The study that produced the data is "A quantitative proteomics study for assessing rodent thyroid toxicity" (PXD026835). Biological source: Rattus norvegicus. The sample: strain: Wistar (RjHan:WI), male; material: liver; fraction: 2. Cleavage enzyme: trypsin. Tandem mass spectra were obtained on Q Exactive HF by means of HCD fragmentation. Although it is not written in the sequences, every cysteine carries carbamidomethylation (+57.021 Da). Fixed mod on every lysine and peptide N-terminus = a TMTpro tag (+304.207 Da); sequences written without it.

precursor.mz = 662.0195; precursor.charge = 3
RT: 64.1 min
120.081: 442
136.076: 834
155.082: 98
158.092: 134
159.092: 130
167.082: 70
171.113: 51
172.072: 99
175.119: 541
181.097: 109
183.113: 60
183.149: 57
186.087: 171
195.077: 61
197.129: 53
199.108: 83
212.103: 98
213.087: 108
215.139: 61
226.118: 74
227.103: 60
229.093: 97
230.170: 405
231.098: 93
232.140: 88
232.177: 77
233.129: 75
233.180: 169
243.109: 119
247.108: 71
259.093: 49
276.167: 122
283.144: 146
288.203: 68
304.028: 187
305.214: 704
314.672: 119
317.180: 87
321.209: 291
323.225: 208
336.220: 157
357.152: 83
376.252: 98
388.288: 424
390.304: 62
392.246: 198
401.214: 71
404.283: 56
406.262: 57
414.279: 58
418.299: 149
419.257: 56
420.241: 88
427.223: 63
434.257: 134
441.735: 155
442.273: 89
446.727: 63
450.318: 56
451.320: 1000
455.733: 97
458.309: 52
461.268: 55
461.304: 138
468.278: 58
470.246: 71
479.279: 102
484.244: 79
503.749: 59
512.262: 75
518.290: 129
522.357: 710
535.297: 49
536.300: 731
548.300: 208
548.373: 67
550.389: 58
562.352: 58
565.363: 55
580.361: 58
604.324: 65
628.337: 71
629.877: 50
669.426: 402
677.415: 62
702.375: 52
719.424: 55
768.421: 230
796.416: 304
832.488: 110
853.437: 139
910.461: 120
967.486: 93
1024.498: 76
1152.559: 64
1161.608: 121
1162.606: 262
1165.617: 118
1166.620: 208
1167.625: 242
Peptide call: SSGPYGGGGQYFAK (99%)
Mods: only the fixed ones | Calculated mass: 1983.0347 Da | Precursor error: +1.0 ppm | Explained intensity: 44% | Bonds covered: 12 of 13 | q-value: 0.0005 | Protein: Heterogeneous nuclear ribonucleoprotein A1 (Hnrnpa1, P04256) | Species: Rattus norvegicus | Order not fixed by the main ion series: P4-Y5
Assigned peaks: imm(F) (120.08); imm(Y) (136.08); int GGG (172.07); int GGGG (229.09); int GGQ (243.11); tag ion (305.21); b1 (392.25); y1 (451.32); b2-H2O (461.27); b2 (479.28); b3-H2O (518.29); y2 (522.36); b3 (536.30); y3 (669.43); a5 (768.42); b5 (796.42); y4 (832.49); b6 (853.44); b7 (910.46); b8 (967.49); b9 (1024.50); b10 (1152.56)